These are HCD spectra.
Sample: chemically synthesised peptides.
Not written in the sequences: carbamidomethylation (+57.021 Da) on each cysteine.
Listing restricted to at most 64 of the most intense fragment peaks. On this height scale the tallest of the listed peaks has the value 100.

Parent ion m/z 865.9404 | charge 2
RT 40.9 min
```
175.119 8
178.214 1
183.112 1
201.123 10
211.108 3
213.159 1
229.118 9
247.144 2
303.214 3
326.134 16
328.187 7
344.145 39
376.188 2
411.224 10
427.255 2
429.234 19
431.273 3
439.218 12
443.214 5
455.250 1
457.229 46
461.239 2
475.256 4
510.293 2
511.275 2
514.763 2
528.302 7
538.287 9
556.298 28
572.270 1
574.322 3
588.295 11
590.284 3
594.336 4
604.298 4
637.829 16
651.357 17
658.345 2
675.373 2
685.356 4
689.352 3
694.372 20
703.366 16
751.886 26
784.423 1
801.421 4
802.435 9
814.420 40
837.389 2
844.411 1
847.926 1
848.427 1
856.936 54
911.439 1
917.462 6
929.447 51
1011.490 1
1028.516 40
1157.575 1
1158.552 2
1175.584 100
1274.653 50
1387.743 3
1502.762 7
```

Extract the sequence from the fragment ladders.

The precursor has m/z 865.9404 and charge 2+, which gives a neutral mass of 1729.866 Da.

y series read C-terminus first; origin at water plus a proton (19.018):
y1 175.119: +156.101 = R
y2 303.214: +128.095 = K
y3 431.273: +128.059 = Q
y4 594.336: +163.063 = Y
y5 651.357: +57.021 = G
y6 814.420: +163.063 = Y
y7 929.447: +115.027 = D
y8 1028.516: +99.069 = V
y9 1175.584: +147.068 = F
y10 1274.653: +99.069 = V
y11 1387.743: +113.090 = L/I
y12 1502.762: +115.019 = D
End of the y ladder to MH+: 228.11 = a gap that could be D + L/I, or E + V, or M + P

The b-ion series, read from the N-terminus, with a start of 1.007 (one proton):
b2 229.118: +228.111 = a gap that could be D + L/I, or E + V, or M + P
b3 344.145: +115.027 = D
b4 457.229: +113.084 = L/I
b5 556.298: +99.069 = V
b6 703.366: +147.068 = F
b7 802.435: +99.069 = V
b8 917.462: +115.027 = D

Partial sequence: {228.111}DLVFVDYGYQKR. Any L could be I.

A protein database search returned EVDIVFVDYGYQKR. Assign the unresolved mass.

228.111 Da is EV, whose residues add up to 228.111.
Total: 1729.868 Da calculated, 1729.866 Da from the precursor.

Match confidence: firm
Fragment assignments:
mz,ion
175.119,y1
201.123,a2
211.108,b2-H2O
213.159,internal IV
229.118,b2
247.144,internal VF
303.214,y2
326.134,b3-H2O
328.187,internal VDI
344.145,b3
427.255,internal VDIV
429.234,a4
431.273,y3
439.218,b4-H2O
457.229,b4
461.239,internal VFVD
475.256,internal DIVF
514.763,y8 2+
528.302,a5
538.287,b5-H2O
556.298,b5
588.295,y9 2+
594.336,y4
637.829,y10 2+
651.357,y5
675.373,a6
685.356,b6-H2O
694.372,y11 2+
703.366,b6
751.886,y12 2+
784.423,b7-H2O
801.421,y13 2+
802.435,b7
814.420,y6
856.936,parent-H2O 2+
911.439,y7-H2O
917.462,b8
929.447,y7
1011.490,y8-NH3
1028.516,y8
1157.575,y9-H2O
1158.552,y9-NH3
1175.584,y9
1274.653,y10
1387.743,y11
1502.762,y12